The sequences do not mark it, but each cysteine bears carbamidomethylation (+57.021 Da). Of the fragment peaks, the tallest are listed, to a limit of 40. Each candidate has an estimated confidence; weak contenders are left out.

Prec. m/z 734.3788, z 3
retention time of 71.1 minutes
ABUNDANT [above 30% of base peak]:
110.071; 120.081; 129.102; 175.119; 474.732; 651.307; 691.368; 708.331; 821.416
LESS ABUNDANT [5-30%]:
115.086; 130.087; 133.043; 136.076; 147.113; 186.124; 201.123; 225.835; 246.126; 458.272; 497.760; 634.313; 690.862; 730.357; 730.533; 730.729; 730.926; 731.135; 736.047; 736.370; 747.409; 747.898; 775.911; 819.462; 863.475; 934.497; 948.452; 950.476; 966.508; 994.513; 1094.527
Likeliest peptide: LSTRPPPNMICLLGPSYRE
Est. probability: 99%
Modifications: only the fixed ones
Chemical formula: C96H157N27O28S2
Calculated monoisotopic mass: 2200.1133 Da
Error: +0.6 ppm
Intensity explained: 46%
Bond coverage: 10 of 18
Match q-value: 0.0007
Organism: Homo sapiens
Measured neutral mass: 2200.115 Da
Residues the ladder does not order: L1-S2, P5-N8, P15-E19
Identified fragments: immonium C(cam) at 133.043, immonium Y at 136.076, b2 at 201.123, b4 at 458.272, b9^2 at 497.760, b11^2 at 634.313, y5 at 651.307, b12^2 at 690.862, b12^2 iso1 at 691.368, y6 at 708.331, b13^2 at 747.409, b14^2 at 775.911, y7 at 821.416, b8 at 863.475, y8 at 934.497, y16^2 at 950.476, b9 at 994.513, y9 at 1094.527

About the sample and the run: The biological material was derived from Homo sapiens. Structural study of the recombinant 13-subunit human PBAF chromatin remodeling complex bound to an in vitro acetylated nucleosome in the ADP-BeF3 state. Cross-linking mass spectrometry of the PBAF-nucleosome complex supported cryo-EM model building; the three runs are repeat injections of one cross-linked sample. The sample: strain: Expi293F; material: purified recombinant PBAF complex bound to acetylated nucleosome; treatment: DSS cross-linking with ADP-BeF3. Proteins were proteolysed with trypsin. The fragmentation method was HCD, and the measurements were made on Q Exactive.